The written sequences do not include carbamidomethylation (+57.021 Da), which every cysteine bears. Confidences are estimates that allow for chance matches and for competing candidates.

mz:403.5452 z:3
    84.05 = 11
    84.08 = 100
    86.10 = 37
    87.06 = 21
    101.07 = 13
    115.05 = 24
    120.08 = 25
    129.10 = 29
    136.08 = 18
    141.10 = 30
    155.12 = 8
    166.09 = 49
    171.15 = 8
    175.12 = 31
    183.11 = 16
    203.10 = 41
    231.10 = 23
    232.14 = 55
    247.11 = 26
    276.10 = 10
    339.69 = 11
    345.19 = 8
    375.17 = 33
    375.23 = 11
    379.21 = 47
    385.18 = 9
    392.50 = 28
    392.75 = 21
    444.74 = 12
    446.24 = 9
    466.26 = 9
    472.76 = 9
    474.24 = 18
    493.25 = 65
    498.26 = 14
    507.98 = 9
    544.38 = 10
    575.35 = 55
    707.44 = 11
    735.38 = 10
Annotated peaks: 175.12 y1 +R, 232.14 y2 +G, 379.21 y3 +F, 493.25 y4 +N, 735.38 y5 +K[GG], 247.11 b2 +VM[Oxidation], 375.17 b3 +Q, 474.24 b4 +V, 183.11 b2-CH4SO, 446.24 a4, 84.05 imm Q-NH3, 87.06 imm N, 101.07 imm Q, 120.08 imm F
Peptide: VM[Oxidation]QVK[GG]NFGR [secure]
Modifications: oxidation on M2 and a diglycine remnant of ubiquitin on K5; Monoisotopic mass: 1207.6132 Da; Explained intensity: 39%; Bonds covered: 7 of 8; Protein's organism: Mus musculus; Observed mass: 1207.614 Da

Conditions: The specimen is from Mus musculus. Peptides were generated by digestion with trypsin. Data were collected with HCD fragmentation on Q Exactive.